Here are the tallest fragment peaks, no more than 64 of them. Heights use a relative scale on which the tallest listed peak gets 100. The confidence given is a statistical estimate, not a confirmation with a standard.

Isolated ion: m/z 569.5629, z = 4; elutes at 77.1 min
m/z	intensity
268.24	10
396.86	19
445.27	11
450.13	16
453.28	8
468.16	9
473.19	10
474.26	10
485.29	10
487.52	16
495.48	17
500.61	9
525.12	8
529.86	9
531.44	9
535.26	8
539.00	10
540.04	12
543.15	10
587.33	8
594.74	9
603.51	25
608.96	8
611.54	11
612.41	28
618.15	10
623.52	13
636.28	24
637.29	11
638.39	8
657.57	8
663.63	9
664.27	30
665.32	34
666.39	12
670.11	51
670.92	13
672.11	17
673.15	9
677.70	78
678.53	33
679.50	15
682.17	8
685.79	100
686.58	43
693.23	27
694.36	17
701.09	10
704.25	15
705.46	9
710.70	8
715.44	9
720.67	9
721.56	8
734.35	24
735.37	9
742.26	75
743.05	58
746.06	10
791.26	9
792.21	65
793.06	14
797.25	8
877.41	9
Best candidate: ASHTAPQVLFSHR[Label:13C(6)15N(4)]EPPLELK[Label:13C(6)15N(2)] [0.99]
Molecular formula: C90[13C]12H161N23[15N]6O29; Precursor mass error: -0.6 ppm; Share of listed intensity explained: 33%; Cleavages seen: 7 of 19; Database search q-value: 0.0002; Taxon: Homo sapiens; Residues whose order the peaks leave open: A1-A5, P6-Q7, S11-E14, P15-E18, L19-K20
Fragment assignments: 268.24 is y(2)+, 453.28 is b(9)++, 468.16 is b(5)+, 612.41 is y(10)++, 670.11 is b(18)+++, 685.79 is y(11)++, 693.23 is b(7)+, 704.25 is y(6)+, 742.26 is y(12)++, 792.21 is b(8)+, 793.06 is b(8)+ isotope

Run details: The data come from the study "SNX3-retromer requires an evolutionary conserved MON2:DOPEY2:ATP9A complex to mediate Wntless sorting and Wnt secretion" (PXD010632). Species: Homo sapiens. Recorded for this sample: strain: RPE-1; material: cell lysate; extract: GFP nanotrap immunoprecipitation; silac channels: GFP (light), GFP-SNX3 (medium), GFP-SNX12 (heavy). The sample was digested using trypsin. How were the spectra acquired? On LTQ Orbitrap Velos, using CID. Fragment tolerance: 0.5 m/z.